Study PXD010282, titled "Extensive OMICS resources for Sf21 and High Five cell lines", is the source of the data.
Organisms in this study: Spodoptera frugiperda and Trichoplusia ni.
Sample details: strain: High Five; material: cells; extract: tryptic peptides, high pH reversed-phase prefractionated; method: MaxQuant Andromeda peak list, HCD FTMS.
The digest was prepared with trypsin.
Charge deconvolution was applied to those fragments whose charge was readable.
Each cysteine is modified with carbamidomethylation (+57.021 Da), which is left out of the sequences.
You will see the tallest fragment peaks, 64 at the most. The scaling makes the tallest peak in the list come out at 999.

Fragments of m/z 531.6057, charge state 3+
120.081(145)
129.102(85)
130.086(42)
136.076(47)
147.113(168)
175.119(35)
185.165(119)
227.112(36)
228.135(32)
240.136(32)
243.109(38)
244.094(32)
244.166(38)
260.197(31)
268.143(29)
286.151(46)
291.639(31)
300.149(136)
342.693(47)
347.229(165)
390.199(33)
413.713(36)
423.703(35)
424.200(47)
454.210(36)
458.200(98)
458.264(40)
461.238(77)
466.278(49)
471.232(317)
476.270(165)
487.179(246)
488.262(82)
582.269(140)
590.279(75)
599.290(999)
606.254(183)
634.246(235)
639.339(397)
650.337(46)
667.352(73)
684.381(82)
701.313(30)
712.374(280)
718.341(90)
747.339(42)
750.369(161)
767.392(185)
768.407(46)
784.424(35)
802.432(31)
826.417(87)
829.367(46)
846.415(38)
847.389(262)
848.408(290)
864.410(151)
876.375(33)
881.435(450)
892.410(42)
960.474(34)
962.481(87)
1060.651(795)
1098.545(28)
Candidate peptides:
- QRADQLNQYESLK	confident, 99%
Formula: C67H109N21O24
Mass error: -0.1 ppm
Share of listed intensity explained: 54%
Backbone bonds with an ion: 9 of 12
Neutral mass: 1591.795 Da
Order not fixed by the main ion series: Q1-D4
Fragment matches:
| m/z | ion |
|---|---|
| 599.290 | b(5) |
| 881.435 | y(7) |
| 639.339 | y(5) |
| 471.232 | b(4) |
| 712.374 | b(6) |
| 767.392 | y(6) |
| 147.113 | y(1) |
| 476.270 | y(4) |
| 347.229 | y(3) |
| 750.369 | y(6)-NH3 |
| 864.410 | y(7)-NH3 |
| 582.269 | b(5)-NH3 |
| 300.149 | b(5)++ |
| 826.417 | b(7) |
| 129.102 | y(1)-H2O |
| 684.381 | a(6) |
| 136.076 | imm Y |
| 130.086 | y(1)-NH3 |
| 458.264 | y(4)-H2O |
| 243.109 | internal NQ |
| 227.112 | b(4)-H2O++ |
| 413.713 | b(7)++ |
| 244.094 | internal DQ |
| 228.135 | internal LN |
| 291.639 | b(5)-NH3++ |
| 260.197 | y(2) |
| 268.143 | b(2)-NH3 |